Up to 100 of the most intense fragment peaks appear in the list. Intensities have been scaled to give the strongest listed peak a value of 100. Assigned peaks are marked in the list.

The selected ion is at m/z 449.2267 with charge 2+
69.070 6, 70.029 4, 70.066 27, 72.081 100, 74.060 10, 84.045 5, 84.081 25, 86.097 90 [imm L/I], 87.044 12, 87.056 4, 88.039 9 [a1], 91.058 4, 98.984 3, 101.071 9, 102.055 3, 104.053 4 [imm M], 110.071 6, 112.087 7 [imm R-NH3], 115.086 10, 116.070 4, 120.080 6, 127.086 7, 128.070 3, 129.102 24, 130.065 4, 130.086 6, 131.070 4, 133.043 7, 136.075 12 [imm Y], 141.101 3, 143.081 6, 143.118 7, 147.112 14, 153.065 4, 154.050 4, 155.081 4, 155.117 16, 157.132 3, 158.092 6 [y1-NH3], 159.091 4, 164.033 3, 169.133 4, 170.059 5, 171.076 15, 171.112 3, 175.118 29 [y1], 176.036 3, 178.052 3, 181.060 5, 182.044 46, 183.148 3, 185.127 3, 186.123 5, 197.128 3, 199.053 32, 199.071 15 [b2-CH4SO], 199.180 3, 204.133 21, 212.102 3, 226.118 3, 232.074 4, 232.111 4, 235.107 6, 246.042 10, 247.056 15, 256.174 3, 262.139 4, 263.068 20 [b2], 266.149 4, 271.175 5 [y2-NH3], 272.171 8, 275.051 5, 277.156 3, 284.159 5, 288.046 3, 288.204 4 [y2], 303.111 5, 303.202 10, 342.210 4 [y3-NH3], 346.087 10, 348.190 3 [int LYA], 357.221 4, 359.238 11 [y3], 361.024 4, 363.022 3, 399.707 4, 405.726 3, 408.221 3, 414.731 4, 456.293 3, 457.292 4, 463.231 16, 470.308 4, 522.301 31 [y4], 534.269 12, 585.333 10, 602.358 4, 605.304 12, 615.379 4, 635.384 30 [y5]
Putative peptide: DM(ox)LYALR
Conf.: 99%
Mods: oxidation on M2; Elemental formula: C39H64N10O12S; Calculated monoisotopic mass: 896.4426 Da; Precursor mass error: -4.2 ppm; Explained intensity: 28%; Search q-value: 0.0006; From protein: DUF1844 domain-containing protein (NITMOv2_1111, A0A0K2GAC3)

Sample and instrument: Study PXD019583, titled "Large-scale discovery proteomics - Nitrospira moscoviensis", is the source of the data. Taxon: Nitrospira moscoviensis. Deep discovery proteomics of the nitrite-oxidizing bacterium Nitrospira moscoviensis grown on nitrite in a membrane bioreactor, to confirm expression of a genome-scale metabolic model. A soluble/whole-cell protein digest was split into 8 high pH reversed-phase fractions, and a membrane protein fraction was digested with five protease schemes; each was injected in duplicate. Digestion: trypsin. Note that the instrument was Q Exactive.